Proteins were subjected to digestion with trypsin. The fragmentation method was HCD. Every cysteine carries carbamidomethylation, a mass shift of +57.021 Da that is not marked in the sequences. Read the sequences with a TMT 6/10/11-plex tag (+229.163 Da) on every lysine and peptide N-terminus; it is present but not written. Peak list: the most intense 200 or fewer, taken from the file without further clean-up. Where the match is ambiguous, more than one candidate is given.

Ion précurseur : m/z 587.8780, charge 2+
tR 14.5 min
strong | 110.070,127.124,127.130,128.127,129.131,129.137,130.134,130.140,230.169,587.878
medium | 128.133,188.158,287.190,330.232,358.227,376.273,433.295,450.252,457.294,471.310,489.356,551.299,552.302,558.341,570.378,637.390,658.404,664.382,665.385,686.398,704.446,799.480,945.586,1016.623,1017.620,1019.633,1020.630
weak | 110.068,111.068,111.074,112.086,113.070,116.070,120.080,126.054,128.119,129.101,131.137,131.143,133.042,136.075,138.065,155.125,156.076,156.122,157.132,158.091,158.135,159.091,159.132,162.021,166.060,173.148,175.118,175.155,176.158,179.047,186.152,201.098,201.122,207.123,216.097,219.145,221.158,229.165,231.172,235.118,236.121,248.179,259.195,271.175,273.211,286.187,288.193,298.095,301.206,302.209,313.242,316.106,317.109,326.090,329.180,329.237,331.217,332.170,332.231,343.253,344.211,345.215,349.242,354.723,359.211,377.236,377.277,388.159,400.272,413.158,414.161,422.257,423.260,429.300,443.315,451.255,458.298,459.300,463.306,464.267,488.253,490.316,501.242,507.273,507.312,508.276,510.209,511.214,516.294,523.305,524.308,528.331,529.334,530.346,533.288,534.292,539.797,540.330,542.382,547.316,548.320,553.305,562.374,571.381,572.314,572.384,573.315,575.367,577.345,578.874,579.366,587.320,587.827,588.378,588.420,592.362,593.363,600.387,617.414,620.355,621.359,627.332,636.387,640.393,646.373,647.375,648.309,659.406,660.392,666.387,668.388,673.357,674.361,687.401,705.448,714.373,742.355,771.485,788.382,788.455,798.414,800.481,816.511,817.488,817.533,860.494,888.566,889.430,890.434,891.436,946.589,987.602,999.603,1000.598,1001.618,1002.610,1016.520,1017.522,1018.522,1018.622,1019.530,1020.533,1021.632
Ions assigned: 376.273 [y(1)]; 489.356 [y(2)]; 617.414 [y(3)]; 704.446 [y(4)]; 817.533 [y(5)]; 888.566 [y(6)]; 287.190 [b(1)]; 358.227 [b(2)]; 471.310 [b(3)]; 558.341 [b(4)]; 686.398 [b(5)]; 799.480 [b(6)]; 600.387 [y(3)-NH3]; 344.211 [y(4)-NH3++]; 540.330 [b(4)-H2O]; 668.388 [b(5)-H2O]; 259.195 [a(1)]; 330.232 [a(2)]; 443.315 [a(3)]; 530.346 [a(4)]; 658.404 [a(5)]; 771.485 [a(6)]; 578.874 [prec-H2O++]; 579.366 [prec-NH3++]; 587.878 [prec++]; 329.180 [int. LSQ]; 230.169 [intact tag]; 127.124 [reporter ion]; 127.130 [reporter ion]; 128.127 [reporter ion]; 128.133 [reporter ion]; 129.131 [reporter ion]; 129.137 [reporter ion]; 130.134 [reporter ion]; 130.140 [reporter ion]; 131.137 [reporter ion]; 131.143 [reporter ion]; 231.172 [intact tag isotope]; 288.193 [b(1) isotope]; 377.277 [y(1) isotope]; 588.378 [prec++ isotope]; 659.406 [a(5) isotope]; 687.401 [b(5) isotope]; 705.448 [y(4) isotope]; 800.481 [b(6) isotope]
Best candidate: GALSQLK [confident]
PTMs: only the fixed ones | Calculated monoisotopic mass: 1173.7487 Da | Backbone bonds with an ion: 6 of 6 | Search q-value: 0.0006 | Measured neutral mass: 1173.741 Da | Stretches of unproven order: none